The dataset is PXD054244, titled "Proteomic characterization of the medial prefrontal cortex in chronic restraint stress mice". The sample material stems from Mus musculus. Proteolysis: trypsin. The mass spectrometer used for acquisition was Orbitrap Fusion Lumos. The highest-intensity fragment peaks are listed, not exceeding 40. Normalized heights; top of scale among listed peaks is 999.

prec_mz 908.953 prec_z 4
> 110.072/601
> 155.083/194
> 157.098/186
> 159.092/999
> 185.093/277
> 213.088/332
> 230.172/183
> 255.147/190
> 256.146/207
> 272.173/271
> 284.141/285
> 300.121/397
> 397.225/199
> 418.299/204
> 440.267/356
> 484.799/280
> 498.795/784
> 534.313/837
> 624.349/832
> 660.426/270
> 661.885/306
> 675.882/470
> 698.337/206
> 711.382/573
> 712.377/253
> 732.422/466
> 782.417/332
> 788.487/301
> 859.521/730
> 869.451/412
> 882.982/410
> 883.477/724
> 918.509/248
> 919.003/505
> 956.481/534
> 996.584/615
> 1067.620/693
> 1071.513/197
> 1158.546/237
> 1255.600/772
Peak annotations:
y2 +PR: 272.173
y4 +PA: 440.267
y6 +PS: 624.349
y7 +S: 711.382
y8 +A: 782.417
y9 +S: 869.451
y10 +S: 956.481
y11 +D: 1071.513
y12 +S: 1158.546
y13 +P: 1255.600
b1 +[TMTpro]-L: 418.299
b3 +LE: 660.426
b4 +Q: 788.487
b5 +A: 859.521
b6 +H: 996.584
b6++: 498.795
b7 +A: 1067.620
b7++: 534.313
b9++ +PW: 675.882
b10++ +L: 732.422
b12++ +WD: 882.982
y2-NH3: 255.147
internal GP: 155.083
internal SP-CO: 157.098
internal SP: 185.093
internal PD: 213.088
internal PW-CO: 256.146
internal PW: 284.141
internal PDS: 300.121
internal PWL: 397.225
internal PWLWD: 698.337
Imm-H: 110.072
Imm-W: 159.092
b12++ isotope: 883.477
First choice: [TMTpro]-LLEQAHAPWLWDAWGPDSPSDSSASPSPAPR (firm)
Modifications: a TMTpro tag on the N-terminus
Intensity explained: 89%
Cleavages seen: 19 of 30
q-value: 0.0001
Source protein: Centriole, cilia and spindle-associated protein (Ccsap, Q8QZT2)
Residues: 39-69
Species: Mus musculus